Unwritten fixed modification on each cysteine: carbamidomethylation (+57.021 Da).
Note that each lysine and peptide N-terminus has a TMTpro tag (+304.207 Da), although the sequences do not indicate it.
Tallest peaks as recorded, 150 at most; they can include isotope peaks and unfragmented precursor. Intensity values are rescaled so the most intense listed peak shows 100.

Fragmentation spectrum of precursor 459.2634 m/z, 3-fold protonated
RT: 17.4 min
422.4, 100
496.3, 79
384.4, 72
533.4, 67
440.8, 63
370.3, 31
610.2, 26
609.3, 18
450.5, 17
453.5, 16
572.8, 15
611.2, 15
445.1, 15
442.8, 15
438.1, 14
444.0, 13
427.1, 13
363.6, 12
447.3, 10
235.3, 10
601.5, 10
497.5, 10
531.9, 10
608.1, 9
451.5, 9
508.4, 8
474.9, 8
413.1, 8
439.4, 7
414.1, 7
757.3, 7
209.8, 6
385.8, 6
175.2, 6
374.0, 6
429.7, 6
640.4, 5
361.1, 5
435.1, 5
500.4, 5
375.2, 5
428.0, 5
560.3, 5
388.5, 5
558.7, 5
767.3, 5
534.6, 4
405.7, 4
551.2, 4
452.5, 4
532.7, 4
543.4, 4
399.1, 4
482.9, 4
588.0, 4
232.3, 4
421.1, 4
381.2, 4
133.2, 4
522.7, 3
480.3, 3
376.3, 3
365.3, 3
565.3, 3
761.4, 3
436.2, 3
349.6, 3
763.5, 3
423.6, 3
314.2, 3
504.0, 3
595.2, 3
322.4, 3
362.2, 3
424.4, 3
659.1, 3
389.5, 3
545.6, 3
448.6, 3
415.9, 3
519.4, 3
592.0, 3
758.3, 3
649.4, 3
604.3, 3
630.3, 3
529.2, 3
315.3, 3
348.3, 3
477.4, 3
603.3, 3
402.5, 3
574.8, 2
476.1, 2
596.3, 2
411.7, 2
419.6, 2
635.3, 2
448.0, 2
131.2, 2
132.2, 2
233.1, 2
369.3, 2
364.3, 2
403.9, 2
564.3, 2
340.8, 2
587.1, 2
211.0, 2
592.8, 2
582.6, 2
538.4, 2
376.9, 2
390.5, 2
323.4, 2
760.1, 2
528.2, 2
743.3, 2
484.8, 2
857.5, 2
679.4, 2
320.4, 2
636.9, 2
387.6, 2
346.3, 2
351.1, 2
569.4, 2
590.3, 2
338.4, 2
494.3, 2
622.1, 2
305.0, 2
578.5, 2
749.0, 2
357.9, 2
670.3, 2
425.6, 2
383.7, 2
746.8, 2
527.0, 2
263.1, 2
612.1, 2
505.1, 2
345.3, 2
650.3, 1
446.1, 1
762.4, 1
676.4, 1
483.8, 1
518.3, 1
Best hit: VEPHLPSHR
Match confidence: 98%
Mods: only the fixed ones
Backbone bonds with an ion: 4 of 8
Precursor neutral mass: 1374.768 Da
Peak identities: 175.2 = y1; 384.4 = b4 2+; 422.4 = y7 2+; 440.8 = b5 2+; 453.5 = precursor-H2O 3+; 496.3 = y4; 497.5 = y4 isotope; 533.4 = b2; 534.6 = b2 isotope; 601.5 = b8 2+; 609.3 = y5

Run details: Source species: Mus musculus. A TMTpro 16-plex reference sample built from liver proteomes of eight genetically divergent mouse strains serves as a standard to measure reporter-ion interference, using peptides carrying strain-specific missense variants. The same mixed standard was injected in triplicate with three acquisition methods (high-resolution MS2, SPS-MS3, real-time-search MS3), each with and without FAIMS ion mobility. Experimental condition: material: liver; mixed channels: liver from 8 mouse strains (129S1/SvImJ, A/J, C57BL/6J, CAST/EiJ, NOD/ShiLtJ, NZO/HlLtJ, PWK/PhJ, WSB/EiJ). Protease for the digest: trypsin. For these measurements the instrument was Orbitrap Eclipse and fragmentation was done by CID. Fragment tolerance: 0.5 m/z.